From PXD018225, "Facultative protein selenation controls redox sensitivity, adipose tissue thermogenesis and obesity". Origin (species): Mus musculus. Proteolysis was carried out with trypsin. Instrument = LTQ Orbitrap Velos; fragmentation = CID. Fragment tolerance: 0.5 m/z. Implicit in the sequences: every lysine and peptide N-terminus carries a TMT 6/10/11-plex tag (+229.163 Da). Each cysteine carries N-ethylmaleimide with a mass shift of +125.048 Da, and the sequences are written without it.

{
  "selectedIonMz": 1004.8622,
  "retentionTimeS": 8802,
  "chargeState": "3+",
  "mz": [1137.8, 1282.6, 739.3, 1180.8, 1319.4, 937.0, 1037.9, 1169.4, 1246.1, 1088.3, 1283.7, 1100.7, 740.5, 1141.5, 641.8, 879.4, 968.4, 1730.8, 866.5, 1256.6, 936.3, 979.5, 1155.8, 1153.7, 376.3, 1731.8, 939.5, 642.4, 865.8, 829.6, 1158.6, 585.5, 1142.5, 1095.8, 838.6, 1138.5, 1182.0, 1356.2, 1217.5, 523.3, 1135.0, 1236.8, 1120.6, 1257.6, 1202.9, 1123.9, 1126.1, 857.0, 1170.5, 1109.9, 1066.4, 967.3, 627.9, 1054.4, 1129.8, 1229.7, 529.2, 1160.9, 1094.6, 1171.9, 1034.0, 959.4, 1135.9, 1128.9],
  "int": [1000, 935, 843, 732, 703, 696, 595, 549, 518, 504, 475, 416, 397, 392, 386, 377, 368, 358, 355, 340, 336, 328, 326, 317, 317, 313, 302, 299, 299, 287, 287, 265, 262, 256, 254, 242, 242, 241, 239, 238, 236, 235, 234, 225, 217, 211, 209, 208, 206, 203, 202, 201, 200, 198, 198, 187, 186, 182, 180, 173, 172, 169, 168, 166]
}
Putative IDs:
* RFPTCPLIPMFVDSDTVSEFK: confident, 99%
PTMs: only the fixed ones | Precursor mass error: +3.5 ppm | Cleavages seen: 13 of 20 | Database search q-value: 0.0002 | Precursor neutral mass: 3011.565 Da
Peaks accounted for: y1+ 376.3, y2+ 523.3, b7++ 585.5, b8++ 641.8, y4+ 739.3, b11++ 829.6, y5+ 838.6, y13-H2O++ 857.0, y13++ 865.8, b12++ 879.4, b13++ 936.3, y6+ 939.5, b5+ 959.4, b15++ 1037.9, y7+ 1054.4, b16++ 1088.3, b17-NH3++ or b17-H2O++ 1128.9, b17++ 1137.8, y8+ 1141.5, y8+ 13C 1142.5, b7+ 1169.4, b7+ 13C 1170.5, b18++ 1180.8, b19-H2O++ 1236.8, b19++ 1246.1, y9+ 1256.6, y9+ 13C 1257.6, b8+ 1282.6, b8+ 13C 1283.7, b20++ 1319.4, y13+ 1730.8, y13+ 13C 1731.8